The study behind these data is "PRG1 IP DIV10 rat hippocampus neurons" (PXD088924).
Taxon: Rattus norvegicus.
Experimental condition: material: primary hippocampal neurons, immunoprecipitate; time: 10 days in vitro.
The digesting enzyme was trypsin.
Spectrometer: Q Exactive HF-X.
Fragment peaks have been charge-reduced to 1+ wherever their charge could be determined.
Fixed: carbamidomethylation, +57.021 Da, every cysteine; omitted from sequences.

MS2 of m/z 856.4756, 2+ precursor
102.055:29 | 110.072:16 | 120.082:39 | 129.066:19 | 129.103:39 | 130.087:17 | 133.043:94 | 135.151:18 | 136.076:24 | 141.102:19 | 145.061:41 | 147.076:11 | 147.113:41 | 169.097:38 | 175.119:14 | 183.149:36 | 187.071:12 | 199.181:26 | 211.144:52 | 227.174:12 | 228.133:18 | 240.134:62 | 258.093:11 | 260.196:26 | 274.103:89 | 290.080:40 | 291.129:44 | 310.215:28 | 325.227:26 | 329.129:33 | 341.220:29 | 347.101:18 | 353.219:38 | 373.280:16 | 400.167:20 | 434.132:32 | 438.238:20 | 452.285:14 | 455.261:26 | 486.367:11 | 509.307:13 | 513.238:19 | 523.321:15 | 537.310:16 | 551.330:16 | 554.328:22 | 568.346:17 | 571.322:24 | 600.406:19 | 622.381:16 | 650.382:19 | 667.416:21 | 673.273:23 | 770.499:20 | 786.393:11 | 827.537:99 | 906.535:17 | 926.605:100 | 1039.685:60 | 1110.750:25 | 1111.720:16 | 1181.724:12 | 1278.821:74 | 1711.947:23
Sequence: SGECPAAIVGGINLLLK
Assignment confidence: 0.99
Alternative assignments: none close
Modified residues: only the fixed ones; Calculated mass: 1710.9338 Da; Precursor mass error: +1.6 ppm; Matched intensity: 58%; Cleavages seen: 12 of 16; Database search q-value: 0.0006; Protein: Fatty acid synthase (Fasn, P12785); Location: 177-193; Taxon: Rattus norvegicus; Precursor neutral mass: 1710.937 Da; Residues whose order the peaks leave open: S1-G2, P5-A7, G11-I12
What each peak is:
  102.055 imm E
  129.103 y1-18
  130.087 y1-17
  133.043 imm C(cam)
  145.061 b2
  147.113 y1
  228.133 GGI internal
  240.134 PAA internal
  260.196 y2
  274.103 b3
  329.129 CPA internal
  341.220 INL internal
  347.101 GEC internal
  353.219 PAAI internal
  373.280 y3
  400.167 CPAA internal
  434.132 b4
  452.285 PAAIV internal
  486.367 y4
  509.307 PAAIVG internal
  600.406 y5
  673.273 b7
  770.499 y7
  827.537 y8
  926.605 y9
  1039.685 y10
  1278.821 y13
  1711.947 precursor